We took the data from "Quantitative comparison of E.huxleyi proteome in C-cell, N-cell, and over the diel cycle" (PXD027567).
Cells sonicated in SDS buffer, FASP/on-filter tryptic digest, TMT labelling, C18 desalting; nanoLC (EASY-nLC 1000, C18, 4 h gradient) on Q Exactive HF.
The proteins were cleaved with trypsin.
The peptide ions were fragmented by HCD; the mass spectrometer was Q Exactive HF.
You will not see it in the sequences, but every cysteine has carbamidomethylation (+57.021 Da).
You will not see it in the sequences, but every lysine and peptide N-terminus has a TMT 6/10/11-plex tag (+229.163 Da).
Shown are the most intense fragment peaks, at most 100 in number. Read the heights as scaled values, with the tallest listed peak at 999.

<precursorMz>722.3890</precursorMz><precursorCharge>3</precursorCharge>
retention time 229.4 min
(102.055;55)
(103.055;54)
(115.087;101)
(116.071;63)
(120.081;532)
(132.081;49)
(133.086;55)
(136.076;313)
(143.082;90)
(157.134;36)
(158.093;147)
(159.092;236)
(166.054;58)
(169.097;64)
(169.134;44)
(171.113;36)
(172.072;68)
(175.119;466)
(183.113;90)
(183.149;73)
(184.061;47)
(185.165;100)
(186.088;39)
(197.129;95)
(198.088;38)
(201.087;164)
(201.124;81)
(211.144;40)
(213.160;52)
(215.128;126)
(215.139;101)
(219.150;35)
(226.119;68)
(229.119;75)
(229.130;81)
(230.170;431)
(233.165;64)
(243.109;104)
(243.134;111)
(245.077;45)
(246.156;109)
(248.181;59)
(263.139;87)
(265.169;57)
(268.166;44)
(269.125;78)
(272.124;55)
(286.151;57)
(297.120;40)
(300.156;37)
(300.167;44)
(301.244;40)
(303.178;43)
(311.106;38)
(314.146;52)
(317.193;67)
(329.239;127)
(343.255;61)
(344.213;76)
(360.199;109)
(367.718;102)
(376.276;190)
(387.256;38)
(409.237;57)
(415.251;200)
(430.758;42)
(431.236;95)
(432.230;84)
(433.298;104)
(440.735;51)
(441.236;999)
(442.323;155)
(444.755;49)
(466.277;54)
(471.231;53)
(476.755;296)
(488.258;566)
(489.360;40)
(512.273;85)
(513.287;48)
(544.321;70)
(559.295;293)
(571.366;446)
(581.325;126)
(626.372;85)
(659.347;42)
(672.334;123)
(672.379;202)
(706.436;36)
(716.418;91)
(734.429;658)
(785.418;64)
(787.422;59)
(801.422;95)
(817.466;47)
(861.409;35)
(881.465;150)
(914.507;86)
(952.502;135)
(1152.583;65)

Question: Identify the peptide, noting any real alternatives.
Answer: VLEYM(ox)AAEVLELAGNAAR, very strong, 99%

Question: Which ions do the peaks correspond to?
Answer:
102.055: imm(E)
136.076: imm(Y)
158.093: y1-NH3+
175.119: y1+
229.130: y2-NH3+
230.170: tag ion
243.109: internal-AGN
246.156: y2+
272.124: internal-AAE
300.156: internal-AEV
300.167: y3-NH3+
301.244: a1+
314.146: internal-AGNA
317.193: y3+
329.239: b1+
431.236: y4+
442.323: b2+
471.231: y5-NH3+
488.258: y5+
559.295: y6+
571.366: b3+
672.379: y7+
706.436: a4+
716.418: b4-H2O+
734.429: b4+
801.422: y8+
817.466: b5-CH4SO+
881.465: b5+
914.507: y9+
952.502: b6+
1152.583: b8+

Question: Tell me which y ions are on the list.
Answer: y1, y2, y3, y4, y5, y6, y7, y8 and y9.

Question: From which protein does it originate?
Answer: Histone H2A (EMIHUDRAFT_66170, R1DP38), residues 53 to 70; the same sequence is also encoded elsewhere (other genes: 2).

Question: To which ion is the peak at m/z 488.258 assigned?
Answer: mz=488.258; ion=y5+; description=the last 5 residues (GNAAR), charge 1+

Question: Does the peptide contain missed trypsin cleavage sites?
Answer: No.